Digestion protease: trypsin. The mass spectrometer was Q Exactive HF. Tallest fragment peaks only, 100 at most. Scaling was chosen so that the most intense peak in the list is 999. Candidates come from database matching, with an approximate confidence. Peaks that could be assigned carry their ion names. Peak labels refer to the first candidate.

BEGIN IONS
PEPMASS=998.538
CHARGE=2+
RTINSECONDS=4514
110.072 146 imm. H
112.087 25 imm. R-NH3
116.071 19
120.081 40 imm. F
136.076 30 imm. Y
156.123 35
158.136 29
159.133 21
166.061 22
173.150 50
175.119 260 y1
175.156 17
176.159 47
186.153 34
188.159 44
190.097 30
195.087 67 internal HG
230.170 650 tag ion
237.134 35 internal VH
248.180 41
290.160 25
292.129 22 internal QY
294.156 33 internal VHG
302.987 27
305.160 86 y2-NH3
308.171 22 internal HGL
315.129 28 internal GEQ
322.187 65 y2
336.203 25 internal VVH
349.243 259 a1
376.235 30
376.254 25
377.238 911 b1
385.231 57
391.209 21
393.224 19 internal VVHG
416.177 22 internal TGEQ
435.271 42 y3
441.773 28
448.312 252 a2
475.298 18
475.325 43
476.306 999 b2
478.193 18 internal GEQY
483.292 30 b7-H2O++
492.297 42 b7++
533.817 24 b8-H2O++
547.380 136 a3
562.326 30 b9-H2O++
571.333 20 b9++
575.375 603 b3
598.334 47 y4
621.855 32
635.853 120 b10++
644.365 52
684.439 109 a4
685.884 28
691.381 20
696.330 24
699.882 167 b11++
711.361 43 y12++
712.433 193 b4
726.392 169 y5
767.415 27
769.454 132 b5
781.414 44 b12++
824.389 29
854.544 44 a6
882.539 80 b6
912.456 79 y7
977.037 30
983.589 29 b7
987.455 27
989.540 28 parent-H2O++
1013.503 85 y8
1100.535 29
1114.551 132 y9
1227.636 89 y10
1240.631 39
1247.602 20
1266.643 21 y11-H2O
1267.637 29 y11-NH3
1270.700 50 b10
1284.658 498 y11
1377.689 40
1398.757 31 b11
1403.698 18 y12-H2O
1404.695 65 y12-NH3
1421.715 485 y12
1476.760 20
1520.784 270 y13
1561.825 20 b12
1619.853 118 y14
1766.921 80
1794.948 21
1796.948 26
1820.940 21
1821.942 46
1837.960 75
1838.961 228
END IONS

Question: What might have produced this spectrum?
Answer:
1. [+229.1629]-FVVHGLTTGEQYIFR (confidence 99%)

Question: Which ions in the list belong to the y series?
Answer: y1, y2, y3, y4, y5, y7, y8, y9, y10, y11, y12, y13 and y14.

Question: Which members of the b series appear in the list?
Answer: b1, b2, b3, b4, b5, b6, b7, b9, b10, b11 and b12.